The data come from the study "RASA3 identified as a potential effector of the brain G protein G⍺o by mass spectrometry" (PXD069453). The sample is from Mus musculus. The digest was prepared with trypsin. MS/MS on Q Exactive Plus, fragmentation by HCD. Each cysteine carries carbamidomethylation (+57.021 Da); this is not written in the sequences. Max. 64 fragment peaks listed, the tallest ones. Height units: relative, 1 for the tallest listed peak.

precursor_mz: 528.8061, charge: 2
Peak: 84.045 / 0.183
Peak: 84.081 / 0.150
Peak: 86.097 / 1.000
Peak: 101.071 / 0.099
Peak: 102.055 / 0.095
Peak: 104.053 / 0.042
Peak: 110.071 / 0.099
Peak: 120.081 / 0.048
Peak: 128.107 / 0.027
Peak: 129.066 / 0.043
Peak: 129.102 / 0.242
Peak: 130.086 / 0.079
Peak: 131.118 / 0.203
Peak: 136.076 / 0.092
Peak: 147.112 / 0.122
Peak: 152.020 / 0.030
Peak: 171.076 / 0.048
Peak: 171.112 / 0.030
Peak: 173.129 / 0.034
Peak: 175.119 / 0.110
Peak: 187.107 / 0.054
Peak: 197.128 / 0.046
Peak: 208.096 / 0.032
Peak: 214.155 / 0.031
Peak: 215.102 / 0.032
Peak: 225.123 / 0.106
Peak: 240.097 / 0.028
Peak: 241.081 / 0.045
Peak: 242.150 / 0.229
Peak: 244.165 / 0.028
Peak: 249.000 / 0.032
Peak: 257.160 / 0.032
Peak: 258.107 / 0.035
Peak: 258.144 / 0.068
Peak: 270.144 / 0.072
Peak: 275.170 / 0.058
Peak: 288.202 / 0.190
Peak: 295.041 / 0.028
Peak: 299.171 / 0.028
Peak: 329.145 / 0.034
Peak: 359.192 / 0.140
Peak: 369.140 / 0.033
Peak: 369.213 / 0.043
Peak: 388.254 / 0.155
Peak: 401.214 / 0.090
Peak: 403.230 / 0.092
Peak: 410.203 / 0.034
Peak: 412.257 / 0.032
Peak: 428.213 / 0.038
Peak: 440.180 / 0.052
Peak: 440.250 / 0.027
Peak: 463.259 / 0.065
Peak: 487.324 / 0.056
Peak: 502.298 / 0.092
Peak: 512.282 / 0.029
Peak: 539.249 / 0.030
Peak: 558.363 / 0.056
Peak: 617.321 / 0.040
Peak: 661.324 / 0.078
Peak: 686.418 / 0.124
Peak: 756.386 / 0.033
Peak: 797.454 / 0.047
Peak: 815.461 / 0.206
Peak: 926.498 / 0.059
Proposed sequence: IQEGAAVLQK
Conf.: firm, 99%
Mods: none
Chemical formula: C46H81N13O15
Mass error: +0.1 ppm
Protein: ADP-ribosylation factor 4 (Arf4, P61750)
Location: 100-109
Measured neutral mass: 1055.598 Da
Order not shown by the fragments: I1-Q2
Peak assignments: E-H2O immonium 84.045; K-NH3 immonium 84.081; L/I immonium 86.097; Q immonium 101.071; E immonium 102.055; internal-GA 129.066; y1-H2O 129.102; y1-NH3 130.086; y1 147.112; internal-AV 171.112; a2 214.155; b2-NH3 225.123; internal-QE-H2O 240.097; b2 242.150; y2-H2O 257.160; internal-QE 258.107; y2-NH3 258.144; y2 275.170; internal-GAAV 299.171; internal-EGAA 329.145; y3 388.254; b4-H2O 410.203; internal-AVLQ 412.257; b4 428.213; y9-H2O 2+ 463.259; y4 487.324; y5 558.363; y7 686.418; y8-H2O 797.454; y8 815.461; y9-NH3 926.498